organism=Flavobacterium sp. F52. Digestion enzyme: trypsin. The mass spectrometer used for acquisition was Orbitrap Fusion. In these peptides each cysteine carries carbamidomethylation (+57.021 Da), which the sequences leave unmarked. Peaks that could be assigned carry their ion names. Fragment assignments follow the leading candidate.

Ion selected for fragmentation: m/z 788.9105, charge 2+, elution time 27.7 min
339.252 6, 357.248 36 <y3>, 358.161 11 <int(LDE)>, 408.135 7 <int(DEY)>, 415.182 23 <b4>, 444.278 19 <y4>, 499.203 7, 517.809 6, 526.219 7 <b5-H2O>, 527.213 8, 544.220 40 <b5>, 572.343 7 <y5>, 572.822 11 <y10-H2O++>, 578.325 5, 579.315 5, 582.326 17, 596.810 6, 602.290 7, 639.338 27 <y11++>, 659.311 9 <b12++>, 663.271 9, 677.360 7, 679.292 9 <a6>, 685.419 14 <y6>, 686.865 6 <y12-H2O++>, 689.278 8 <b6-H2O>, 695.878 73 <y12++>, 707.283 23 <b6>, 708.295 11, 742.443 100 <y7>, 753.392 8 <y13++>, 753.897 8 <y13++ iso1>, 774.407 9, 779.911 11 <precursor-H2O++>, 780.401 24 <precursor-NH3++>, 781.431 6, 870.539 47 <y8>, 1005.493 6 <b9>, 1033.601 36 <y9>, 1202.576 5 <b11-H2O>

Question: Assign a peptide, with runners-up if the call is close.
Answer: ADLDEYKGLQSPLK (confidence 99%)

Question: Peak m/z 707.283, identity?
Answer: The peak at m/z 707.283 is assigned to b6, which represents the first 6 residues (ADLDEY), charge 1+.

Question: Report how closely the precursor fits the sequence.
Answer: Compared with the calculated m/z (788.9145), the error amounts to -5.1 ppm.

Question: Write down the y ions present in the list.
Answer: y3, y4, y5, y6, y7, y8, y9, y11, y12 and y13.